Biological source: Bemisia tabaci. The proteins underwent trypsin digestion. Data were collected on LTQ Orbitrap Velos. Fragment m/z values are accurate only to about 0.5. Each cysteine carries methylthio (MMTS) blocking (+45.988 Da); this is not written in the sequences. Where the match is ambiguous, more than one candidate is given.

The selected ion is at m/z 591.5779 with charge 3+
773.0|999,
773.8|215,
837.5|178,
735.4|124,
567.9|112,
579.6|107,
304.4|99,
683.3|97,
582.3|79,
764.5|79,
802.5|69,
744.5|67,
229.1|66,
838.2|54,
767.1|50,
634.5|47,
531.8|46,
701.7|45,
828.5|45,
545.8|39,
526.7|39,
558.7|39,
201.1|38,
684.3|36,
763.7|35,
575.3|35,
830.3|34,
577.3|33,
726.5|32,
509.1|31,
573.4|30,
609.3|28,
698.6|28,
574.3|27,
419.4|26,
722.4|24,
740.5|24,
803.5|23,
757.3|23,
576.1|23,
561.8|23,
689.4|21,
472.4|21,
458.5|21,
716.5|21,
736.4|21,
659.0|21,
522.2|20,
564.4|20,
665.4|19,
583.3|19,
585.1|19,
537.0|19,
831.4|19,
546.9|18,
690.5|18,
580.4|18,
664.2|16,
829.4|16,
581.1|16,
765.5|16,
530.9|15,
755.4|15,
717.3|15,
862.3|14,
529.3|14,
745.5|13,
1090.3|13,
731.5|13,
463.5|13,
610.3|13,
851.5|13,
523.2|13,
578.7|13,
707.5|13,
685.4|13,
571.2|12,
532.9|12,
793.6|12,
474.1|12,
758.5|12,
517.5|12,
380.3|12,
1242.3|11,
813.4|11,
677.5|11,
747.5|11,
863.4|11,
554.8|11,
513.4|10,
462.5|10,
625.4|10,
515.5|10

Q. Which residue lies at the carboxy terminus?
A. R, arginine.

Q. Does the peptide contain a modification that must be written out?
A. No, none.

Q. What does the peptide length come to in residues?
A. It has 13 residues.

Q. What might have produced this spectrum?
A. VECQNHWFTYDER (very strong, 99%)

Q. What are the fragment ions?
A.
- b2+, 229.1
- y2+, 304.4
- y3+, 419.4
- b7++, 472.4
- b8++, 545.8
- y8++, 577.3
- y4+, 582.3
- y4+ M+1, 583.3
- y9++, 634.5
- y5+, 683.3
- y5+ M+1, 684.3
- y10++, 698.6
- b11++, 735.4
- b6+, 757.3
- y11++, 773.0
- y6+, 830.3
- y6+ M+1, 831.4
- y12++, 837.5

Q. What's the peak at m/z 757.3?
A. m/z 757.3 represents b6+, namely the first 6 residues (VECQNH), charge 1+.